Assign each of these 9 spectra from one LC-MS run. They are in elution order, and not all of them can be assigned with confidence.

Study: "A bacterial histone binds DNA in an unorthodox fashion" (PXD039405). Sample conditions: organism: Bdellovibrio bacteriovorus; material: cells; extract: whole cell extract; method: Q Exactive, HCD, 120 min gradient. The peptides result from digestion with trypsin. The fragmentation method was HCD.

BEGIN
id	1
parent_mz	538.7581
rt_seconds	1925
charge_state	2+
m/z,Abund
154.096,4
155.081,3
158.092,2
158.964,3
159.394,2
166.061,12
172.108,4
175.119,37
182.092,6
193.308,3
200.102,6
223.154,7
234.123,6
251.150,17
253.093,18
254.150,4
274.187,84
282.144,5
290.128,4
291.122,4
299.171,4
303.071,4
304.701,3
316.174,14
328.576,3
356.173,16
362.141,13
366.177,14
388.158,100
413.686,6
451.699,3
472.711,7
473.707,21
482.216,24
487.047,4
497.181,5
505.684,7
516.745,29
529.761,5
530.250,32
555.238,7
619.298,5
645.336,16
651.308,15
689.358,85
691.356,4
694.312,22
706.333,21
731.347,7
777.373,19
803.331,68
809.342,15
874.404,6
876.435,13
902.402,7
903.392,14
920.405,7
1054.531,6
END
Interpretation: none found

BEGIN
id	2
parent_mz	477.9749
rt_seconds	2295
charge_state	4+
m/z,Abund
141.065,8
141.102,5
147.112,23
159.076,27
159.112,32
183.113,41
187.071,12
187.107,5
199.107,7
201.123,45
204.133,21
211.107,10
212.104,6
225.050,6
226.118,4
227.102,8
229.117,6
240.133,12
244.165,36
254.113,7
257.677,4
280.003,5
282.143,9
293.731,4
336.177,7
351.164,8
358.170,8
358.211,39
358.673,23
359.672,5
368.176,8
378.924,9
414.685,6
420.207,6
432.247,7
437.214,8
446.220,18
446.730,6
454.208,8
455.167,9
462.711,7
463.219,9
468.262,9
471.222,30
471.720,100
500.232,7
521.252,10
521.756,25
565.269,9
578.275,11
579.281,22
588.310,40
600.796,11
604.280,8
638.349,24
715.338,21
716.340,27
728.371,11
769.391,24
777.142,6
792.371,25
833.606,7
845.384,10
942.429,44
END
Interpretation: none found

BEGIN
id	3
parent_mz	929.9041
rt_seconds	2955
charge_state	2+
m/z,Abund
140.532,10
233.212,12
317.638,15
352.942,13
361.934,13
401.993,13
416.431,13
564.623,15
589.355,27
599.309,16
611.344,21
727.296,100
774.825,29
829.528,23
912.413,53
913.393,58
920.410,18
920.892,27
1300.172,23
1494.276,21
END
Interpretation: no confident match

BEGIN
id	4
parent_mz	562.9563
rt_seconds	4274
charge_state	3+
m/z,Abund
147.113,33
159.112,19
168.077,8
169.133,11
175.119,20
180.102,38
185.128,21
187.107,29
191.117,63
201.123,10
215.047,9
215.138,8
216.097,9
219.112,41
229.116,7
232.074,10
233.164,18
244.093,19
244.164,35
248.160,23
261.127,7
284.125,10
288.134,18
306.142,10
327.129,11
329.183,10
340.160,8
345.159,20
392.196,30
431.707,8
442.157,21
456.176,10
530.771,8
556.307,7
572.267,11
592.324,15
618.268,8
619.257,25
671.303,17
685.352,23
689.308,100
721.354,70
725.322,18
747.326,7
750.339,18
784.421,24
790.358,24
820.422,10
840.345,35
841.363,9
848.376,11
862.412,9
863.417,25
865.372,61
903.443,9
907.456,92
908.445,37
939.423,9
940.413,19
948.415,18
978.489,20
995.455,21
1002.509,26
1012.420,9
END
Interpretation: no peptide assigned

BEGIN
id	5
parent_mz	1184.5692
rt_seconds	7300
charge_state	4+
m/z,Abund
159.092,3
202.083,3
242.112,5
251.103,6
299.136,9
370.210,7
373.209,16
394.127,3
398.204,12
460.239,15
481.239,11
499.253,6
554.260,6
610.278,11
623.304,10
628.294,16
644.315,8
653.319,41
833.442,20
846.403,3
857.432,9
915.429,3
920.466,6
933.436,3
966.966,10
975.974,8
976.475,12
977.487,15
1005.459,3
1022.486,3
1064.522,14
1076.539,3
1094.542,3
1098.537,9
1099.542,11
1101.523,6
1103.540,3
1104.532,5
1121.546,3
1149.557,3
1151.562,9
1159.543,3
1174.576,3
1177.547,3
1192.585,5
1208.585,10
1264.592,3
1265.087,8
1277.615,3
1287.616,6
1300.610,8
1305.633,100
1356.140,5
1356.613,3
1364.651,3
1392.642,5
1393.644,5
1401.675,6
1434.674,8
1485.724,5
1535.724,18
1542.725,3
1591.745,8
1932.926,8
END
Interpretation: no peptide assigned

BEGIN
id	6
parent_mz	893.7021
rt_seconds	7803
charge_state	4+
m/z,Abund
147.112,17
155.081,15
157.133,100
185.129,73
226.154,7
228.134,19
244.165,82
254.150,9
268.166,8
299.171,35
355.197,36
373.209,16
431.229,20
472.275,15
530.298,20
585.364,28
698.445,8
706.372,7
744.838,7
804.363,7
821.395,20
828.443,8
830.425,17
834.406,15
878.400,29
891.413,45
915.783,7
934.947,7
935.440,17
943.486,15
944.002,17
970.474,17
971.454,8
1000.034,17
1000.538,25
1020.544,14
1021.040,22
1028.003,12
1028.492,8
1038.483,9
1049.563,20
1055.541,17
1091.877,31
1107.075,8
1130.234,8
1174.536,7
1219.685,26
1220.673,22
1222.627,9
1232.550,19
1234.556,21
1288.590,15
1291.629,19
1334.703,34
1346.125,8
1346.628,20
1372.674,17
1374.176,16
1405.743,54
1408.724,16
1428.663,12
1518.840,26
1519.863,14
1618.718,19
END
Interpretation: not identified

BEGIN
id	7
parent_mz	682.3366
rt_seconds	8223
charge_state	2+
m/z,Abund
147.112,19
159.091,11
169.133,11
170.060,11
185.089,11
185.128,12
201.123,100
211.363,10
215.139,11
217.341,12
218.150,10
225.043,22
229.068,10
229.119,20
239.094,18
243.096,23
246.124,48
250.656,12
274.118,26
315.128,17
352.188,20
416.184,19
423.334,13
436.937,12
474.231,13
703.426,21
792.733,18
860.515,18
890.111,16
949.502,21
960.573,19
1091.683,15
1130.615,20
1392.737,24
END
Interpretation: no confident match

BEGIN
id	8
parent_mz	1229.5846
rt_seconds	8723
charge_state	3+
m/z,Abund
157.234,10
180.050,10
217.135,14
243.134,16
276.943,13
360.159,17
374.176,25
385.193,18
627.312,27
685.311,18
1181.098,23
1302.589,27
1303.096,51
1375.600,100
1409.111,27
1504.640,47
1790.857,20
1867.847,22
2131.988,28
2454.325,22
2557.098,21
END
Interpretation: MLELSAILPDPFDLTYYSIEPDFYHNYYTR (low)
Fragment matches:
| m/z | ion |
|---|---|
| 1375.600 | y10 |
| 1504.640 | y11 |
| 1867.847 | y14 |
| 1302.589 | y20++ |
| 374.176 | b3 |
| 627.312 | b6-H2O |
| 217.135 | a2 |
| 243.134 | int. LE |
| 1303.096 | y20++ 13C |

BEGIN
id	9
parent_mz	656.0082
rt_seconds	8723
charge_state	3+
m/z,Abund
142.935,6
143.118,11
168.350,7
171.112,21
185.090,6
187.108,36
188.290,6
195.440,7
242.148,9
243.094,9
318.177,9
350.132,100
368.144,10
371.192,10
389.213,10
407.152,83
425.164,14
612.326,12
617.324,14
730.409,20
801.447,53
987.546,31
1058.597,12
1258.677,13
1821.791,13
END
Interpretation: no reliable match